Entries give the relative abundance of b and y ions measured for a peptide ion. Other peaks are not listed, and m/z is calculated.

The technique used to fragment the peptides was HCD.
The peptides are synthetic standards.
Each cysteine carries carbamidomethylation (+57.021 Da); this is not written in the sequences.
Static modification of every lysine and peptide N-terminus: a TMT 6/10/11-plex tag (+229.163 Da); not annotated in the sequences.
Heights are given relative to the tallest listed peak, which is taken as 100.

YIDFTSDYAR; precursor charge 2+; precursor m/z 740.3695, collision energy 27
175.12	33	y1
246.16	3	y2
393.23	32	b1
409.22	100	y3
506.32	16	b2
524.25	2	y4
611.28	3	y5
621.34	62	b3
712.33	5	y6
768.41	10	b4
859.39	42	y7
869.46	5	b5
956.49	2	b6
974.42	9	y8
1071.52	43	b7
1087.51	13	y9
1234.58	4	b8
1305.62	4	b9

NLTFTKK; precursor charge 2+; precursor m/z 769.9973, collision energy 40
344.21	100	b1
376.28	67	y1
457.30	46	b2
491.33	14	y4++
541.85	12	y5++
558.34	47	b3
582.36	15	b6++
598.39	21	y6++
705.41	21	b4
733.53	28	y2
806.46	18	b5
834.58	34	y3
981.65	32	y4
1082.70	39	y5
1163.72	12	b6
1195.78	18	y6

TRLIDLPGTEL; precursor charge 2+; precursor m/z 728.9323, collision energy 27
261.14	3	y2
362.19	2	y3
414.76	30	b5++
471.30	14	b6++
487.32	1	b2
516.27	41	y5
519.83	10	b7++
548.34	6	b8++
598.86	28	b9++
629.35	35	y6
663.38	100	b10++
713.49	3	b4
828.51	34	b5
941.60	18	b6
1095.67	3	b8
1196.72	4	b9